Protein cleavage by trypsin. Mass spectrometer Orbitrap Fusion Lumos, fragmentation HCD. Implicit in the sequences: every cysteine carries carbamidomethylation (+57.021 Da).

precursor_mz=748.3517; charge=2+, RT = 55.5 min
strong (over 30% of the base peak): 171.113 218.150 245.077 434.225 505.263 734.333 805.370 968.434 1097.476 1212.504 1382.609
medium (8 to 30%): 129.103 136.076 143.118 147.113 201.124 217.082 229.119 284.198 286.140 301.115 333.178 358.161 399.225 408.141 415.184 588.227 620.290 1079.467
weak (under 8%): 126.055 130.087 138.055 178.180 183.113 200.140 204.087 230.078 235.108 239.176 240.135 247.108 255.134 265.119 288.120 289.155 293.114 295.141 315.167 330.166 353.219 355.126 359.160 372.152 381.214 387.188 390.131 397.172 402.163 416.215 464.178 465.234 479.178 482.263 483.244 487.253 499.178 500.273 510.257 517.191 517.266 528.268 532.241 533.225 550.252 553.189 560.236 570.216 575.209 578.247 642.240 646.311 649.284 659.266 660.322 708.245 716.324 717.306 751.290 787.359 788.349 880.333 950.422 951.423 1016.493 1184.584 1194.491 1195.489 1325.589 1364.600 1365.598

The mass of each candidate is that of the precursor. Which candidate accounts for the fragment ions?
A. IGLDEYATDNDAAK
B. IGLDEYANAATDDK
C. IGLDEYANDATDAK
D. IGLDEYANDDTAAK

Option C, IGLDEYANDATDAK.

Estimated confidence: firm
Identified fragments: 147.11 y(1)+, 218.15 y(2)+, 333.18 y(3)+, 434.23 y(4)+, 505.26 y(5)+, 620.29 y(6)+, 734.33 y(7)+, 805.37 y(8)+, 968.43 y(9)+, 1097.48 y(10)+, 1212.50 y(11)+, 1325.59 y(12)+, 1382.61 y(13)+, 171.11 b(2)+, 284.20 b(3)+, 399.23 b(4)+, 528.27 b(5)+, 129.10 y(1)-H2O+, 130.09 y(1)-NH3+, 200.14 y(2)-H2O+, 201.12 y(2)-NH3+, 315.17 y(3)-H2O+, 416.22 y(4)-H2O+, 487.25 y(5)-H2O+, 716.32 y(7)-H2O+, 717.31 y(7)-NH3+, 359.16 y(7)-NH3++, 787.36 y(8)-H2O+, 788.35 y(8)-NH3+, 950.42 y(9)-H2O+, 1079.47 y(10)-H2O+, 1194.49 y(11)-H2O+, 1364.60 y(13)-H2O+, 381.21 b(4)-H2O+, 510.26 b(5)-H2O+, 143.12 a(2)+, 500.27 a(5)+, 217.08 internal TD, 229.12 internal LD, 230.08 internal ND, 235.11 internal YA, 245.08 internal DE, 265.12 internal EY-CO, 286.14 internal GLD, 288.12 internal DAT, 293.11 internal EY, 301.12 internal AND, 358.16 internal LDE, 372.15 internal ANDA, 390.13 internal DEY-H2O, 402.16 internal NDAT, 408.14 internal DEY, 415.18 internal GLDE, 464.18 internal YAND, 479.18 internal DEYA, 136.08 imm Y, 951.42 y(9)-H2O+ isotope, 1195.49 y(11)-H2O+ isotope, 1365.60 y(13)-H2O+ isotope